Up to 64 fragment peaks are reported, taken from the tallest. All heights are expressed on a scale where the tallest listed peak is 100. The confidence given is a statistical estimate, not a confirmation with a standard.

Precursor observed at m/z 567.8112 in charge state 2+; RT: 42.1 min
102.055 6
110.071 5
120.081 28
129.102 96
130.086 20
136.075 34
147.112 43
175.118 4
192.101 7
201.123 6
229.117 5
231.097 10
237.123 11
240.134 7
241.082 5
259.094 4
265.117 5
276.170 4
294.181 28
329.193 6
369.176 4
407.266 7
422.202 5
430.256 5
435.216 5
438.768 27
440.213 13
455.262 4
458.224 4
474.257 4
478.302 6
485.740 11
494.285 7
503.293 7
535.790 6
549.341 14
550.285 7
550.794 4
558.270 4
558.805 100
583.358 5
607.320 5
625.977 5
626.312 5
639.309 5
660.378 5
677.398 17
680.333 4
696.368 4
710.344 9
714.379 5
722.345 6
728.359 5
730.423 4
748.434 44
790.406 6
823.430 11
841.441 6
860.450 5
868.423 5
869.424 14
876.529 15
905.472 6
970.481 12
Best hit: EEKAQAALFK
Chance of being right: 99%
Runners-up: -
Elemental formula: C51H83N13O16
Matched intensity: 71%
Bonds covered: 9 of 9
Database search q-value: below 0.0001
Identified fragments: prec-H2O²⁺ (558.805); y1-H2O (129.102); y7 (748.434); y1 (147.112); y2 (294.181); Imm-F (120.081); y8²⁺ (438.768); y1-NH3 (130.086); y6 (677.398); y8 (876.529); y5 (549.341); b4-H2O (440.213); b8-H2O (823.430); a2 (231.097); b7-H2O (710.344); y3 (407.266); y9²⁺ (503.293); y9-H2O²⁺ (494.285); y4 (478.302); a1 (102.055); b8 (841.441); b7 (728.359); b6-H2O (639.309); b2-H2O (241.082); y6-NH3 (660.378); y8-NH3²⁺ (430.256); b4 (458.224); b3-H2O (369.176); y2-H2O (276.170); b2 (259.094)

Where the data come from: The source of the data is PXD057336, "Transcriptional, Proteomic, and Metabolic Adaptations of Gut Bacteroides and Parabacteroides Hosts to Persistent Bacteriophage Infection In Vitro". Protease: trypsin. Instrument and fragmentation method: Orbitrap Exploris 480, HCD.